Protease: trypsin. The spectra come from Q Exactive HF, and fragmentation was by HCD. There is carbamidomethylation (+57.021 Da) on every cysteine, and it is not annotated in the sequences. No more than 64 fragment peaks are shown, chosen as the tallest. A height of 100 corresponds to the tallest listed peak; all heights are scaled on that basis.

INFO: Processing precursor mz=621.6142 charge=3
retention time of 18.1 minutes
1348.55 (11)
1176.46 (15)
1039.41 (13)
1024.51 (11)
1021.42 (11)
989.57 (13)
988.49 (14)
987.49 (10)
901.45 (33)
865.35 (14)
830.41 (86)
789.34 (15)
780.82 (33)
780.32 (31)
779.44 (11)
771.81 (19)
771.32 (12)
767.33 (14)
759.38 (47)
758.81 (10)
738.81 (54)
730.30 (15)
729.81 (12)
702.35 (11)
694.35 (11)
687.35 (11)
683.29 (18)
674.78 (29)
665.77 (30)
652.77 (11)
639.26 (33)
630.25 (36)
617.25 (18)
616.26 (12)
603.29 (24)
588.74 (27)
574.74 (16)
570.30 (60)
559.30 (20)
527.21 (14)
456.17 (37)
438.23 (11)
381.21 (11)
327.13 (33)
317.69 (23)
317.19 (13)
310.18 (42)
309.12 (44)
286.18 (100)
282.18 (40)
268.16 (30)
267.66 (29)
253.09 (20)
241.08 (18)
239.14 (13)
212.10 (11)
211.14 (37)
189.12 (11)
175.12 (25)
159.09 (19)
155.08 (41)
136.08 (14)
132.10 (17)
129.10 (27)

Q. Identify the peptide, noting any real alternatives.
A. [Gln->pyro-Glu]-QSQEASNHSSHTAQTPGI - 0.99

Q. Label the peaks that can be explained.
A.
y1 132.10
int. PG 155.08
y2 189.12
y3 286.18
b3-H2O 309.12
b3 327.13
b4 456.17
b5 527.21
b11++ 588.74
b12-H2O++ 630.25
b12++ 639.26
b13-H2O++ 665.77
b13++ 674.78
b14-H2O++ 729.81
b14++ 738.81
b15-H2O++ 780.32
b15-NH3++ 780.82
b15++ 789.34
b8 865.35
b10 1039.41
b11 1176.46
b13 1348.55

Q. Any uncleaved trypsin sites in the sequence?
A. The peptide contains none.

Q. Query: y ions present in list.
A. y1, y2 and y3.

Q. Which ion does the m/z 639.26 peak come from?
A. The peak at m/z 639.26 comes from b12++, that is, the first 12 residues (QSQEASNHSSHT), charge 2+.